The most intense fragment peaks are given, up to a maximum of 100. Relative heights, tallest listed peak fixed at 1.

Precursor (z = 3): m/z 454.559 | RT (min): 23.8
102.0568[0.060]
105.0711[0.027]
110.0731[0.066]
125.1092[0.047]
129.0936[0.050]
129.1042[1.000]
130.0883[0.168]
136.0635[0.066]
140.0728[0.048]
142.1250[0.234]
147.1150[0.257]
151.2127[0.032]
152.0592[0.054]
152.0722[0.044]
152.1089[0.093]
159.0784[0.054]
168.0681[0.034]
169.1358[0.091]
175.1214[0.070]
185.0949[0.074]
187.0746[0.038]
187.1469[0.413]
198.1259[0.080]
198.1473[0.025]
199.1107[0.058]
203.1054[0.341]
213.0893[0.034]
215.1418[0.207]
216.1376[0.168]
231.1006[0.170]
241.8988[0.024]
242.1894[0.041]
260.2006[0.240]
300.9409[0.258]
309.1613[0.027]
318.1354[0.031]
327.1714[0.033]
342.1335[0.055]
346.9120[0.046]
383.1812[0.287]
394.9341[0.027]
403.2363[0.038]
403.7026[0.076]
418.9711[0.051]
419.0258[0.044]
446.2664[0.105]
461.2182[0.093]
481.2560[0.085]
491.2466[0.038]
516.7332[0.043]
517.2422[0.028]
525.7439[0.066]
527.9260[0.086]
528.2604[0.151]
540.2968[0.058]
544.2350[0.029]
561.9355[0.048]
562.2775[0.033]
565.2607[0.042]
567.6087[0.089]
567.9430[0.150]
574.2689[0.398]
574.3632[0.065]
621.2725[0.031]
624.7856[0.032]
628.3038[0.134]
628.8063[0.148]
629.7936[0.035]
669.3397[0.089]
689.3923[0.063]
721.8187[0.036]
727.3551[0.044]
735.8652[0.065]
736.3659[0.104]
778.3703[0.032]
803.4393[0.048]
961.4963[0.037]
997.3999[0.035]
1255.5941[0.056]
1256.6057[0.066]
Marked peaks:
a2: 187.1469
y9++: 574.2689
y9+++: 383.1812
b2: 215.1418
y7++: 461.2182
y5: 669.3397
y6++: 403.7026
y1: 175.1214
y8++: 525.7439
H immonium: 110.0731
E immonium: 102.0568
y4: 540.2968
internal-PED: 342.1335
y8-H2O++: 516.7332
y9-H2O++: 565.2607
y3: 403.2363
y10++: 624.7856
Shortlist:
1. LTPEDHEHVER (0.99)
Theoretical neutral mass: 1360.6371 Da | Share of listed intensity explained: 26% | Neutral mass: 1360.655 Da | Residues whose order the peaks leave open: V9-E10

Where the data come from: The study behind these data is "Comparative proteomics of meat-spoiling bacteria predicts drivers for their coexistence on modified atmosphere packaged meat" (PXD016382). Conditions of this sample: material: bacterial cells; medium: meat simulation medium; time: exponential growth phase. The enzyme used for digestion was trypsin. How were the spectra acquired? On Q Exactive HF-X, using HCD.